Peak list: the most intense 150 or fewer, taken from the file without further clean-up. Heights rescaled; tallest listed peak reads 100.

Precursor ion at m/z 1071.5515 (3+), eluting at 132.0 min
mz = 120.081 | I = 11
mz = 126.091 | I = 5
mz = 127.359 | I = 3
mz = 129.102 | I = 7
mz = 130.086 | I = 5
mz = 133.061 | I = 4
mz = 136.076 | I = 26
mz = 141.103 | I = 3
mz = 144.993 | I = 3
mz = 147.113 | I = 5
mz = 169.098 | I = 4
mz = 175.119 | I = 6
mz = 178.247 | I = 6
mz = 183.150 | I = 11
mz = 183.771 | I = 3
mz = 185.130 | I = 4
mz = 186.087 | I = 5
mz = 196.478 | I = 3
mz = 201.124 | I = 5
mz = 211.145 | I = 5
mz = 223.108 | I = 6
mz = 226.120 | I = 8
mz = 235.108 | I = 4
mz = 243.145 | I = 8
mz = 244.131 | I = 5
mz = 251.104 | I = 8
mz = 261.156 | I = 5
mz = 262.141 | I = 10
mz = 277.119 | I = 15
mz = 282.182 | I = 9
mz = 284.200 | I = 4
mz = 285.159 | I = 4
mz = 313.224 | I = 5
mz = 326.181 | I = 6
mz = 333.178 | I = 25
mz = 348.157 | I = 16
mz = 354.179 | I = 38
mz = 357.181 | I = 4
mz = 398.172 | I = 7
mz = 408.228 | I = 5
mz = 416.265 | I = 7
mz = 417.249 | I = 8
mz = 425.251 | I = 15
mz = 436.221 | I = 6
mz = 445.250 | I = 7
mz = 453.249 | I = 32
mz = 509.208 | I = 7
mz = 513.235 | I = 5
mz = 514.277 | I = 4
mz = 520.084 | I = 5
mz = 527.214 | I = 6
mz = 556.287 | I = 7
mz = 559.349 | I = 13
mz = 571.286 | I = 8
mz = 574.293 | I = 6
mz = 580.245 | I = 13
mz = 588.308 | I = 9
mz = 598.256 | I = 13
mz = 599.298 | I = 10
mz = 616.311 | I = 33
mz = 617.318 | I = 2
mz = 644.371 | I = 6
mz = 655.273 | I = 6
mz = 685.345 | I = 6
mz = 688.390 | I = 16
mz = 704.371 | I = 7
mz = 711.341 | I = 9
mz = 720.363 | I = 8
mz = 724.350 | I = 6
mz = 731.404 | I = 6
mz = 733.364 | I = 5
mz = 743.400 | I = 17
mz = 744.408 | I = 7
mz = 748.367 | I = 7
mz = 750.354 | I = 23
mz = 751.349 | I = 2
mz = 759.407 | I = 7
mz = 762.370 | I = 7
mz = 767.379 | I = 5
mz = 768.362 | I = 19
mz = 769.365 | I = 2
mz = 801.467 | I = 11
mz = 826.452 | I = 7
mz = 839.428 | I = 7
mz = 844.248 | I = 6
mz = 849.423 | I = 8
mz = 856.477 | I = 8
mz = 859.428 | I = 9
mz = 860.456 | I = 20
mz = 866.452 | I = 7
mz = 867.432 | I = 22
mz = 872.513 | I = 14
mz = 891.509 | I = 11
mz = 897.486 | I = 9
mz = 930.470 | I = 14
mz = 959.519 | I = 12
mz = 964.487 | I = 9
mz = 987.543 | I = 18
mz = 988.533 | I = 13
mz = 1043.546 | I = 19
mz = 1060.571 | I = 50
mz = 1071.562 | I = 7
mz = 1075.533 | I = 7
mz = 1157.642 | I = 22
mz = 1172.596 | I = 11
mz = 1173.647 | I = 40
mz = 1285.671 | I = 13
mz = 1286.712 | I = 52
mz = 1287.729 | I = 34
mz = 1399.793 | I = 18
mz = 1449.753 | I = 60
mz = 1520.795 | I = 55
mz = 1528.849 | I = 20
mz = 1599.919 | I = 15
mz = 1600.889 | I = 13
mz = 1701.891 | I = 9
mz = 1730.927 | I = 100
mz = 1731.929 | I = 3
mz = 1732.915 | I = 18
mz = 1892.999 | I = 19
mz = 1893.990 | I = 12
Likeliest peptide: SYFEALGVPAGQVYPIAYEK(ac)DAIELIADK
Probability: 90%
Modified residues: acetylation on K20; Molecular formula: C150H226N32O46; Share of listed intensity explained: 57%; Bond coverage: 21 of 28; Neutral mass: 3211.633 Da
Assignments:
- 120.081: imm(F)
- 126.091: imm(K(ac)-NH3)
- 129.102: y1-H2O
- 130.086: y1-NH3
- 136.076: imm(Y)
- 141.103: int PA-CO
- 147.113: y1
- 169.098: int PA
- 183.150: int PI-CO
- 185.130: int AL
- 186.087: int GQ
- 211.145: int PI
- 223.108: a2
- 226.120: int PAG
- 235.108: int AY
- 244.131: y2-H2O
- 251.104: b2
- 262.141: y2
- 277.119: int FE
- 282.182: int PIA
- 285.159: int GQV
- 333.178: y3
- 348.157: int FEA
- 354.179: int PAGQ
- 357.181: int K(ac)DA
- 398.172: b3
- 445.250: int YPIA
- 453.249: int PAGQV
- 509.208: b4-H2O
- 527.214: b4
- 559.349: y5
- 574.293: int PIAYE
- 580.245: b5-H2O
- 598.256: b5
- 616.311: int PAGQVY
- 617.318: int PAGQVY M+1
- 688.390: y6
- 711.341: b6
- 750.354: b7-H2O
- 768.362: b7
- 769.365: b7 M+1
- 801.467: y7
- 839.428: a8
- 849.423: b8-H2O
- 867.432: b8
- 872.513: y8
- 964.487: b9
- 987.543: y9
- 988.533: y17-NH3++
- 1071.562: prec+++
- 1157.642: y10
- 1286.712: y11
- 1449.753: y12
- 1520.795: y13
- 1730.927: y15
- 1731.929: y15 M+1

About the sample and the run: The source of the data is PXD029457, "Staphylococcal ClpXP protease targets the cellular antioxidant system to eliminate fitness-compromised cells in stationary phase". This sample is of Staphylococcus aureus origin. For digestion, trypsin was used. Measured on Orbitrap Fusion Lumos.